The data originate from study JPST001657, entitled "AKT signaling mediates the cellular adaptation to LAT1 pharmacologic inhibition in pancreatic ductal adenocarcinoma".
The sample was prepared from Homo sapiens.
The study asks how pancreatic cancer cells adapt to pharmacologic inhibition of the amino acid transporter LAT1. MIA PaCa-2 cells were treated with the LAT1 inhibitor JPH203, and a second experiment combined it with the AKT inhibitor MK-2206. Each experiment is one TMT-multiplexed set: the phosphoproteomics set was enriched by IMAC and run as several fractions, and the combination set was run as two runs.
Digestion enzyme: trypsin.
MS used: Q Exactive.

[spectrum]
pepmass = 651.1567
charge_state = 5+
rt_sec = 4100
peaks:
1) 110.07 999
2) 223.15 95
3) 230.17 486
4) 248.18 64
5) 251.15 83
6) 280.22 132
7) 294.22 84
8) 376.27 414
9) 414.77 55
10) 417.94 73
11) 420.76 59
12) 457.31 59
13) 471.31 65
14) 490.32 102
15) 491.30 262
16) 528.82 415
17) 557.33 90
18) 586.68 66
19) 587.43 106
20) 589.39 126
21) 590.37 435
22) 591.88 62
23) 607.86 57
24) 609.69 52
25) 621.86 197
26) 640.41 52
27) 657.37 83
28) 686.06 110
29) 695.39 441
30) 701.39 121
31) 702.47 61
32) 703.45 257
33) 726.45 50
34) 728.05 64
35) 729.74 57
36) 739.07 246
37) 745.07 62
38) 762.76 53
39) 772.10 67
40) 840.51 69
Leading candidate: [+229.1629]-K[+229.1629]PSGLN[+0.9840]GEAS[+79.9663]K[+229.1629]SQEMVHLVNK[+229.1629] via the M+1 peak
Est. probability: 55%
Also possible: [+229.1629]-K[+229.1629]PSGLNGEAS[+79.9663]K[+229.1629]SQEMVHLVN[+0.9840]K[+229.1629] via the M+1 peak - 20%
Neutral mass: 3250.747 Da (M+1 peak)
Fragment ions under the best match: 110.07 [imm H] | 223.15 [int. HL-CO] | 230.17 [intact tag] | 251.15 [int. HL] | 294.22 [b1++] | 376.27 [y1] | 414.77 [b4++] | 471.31 [b5++] | 490.32 [y2] | 528.82 [b6++] | 557.33 [b7++] | 587.43 [b1] | 589.39 [y3] | 621.86 [b8++] | 657.37 [b9++] | 702.47 [y4] | 728.05 [b14+++]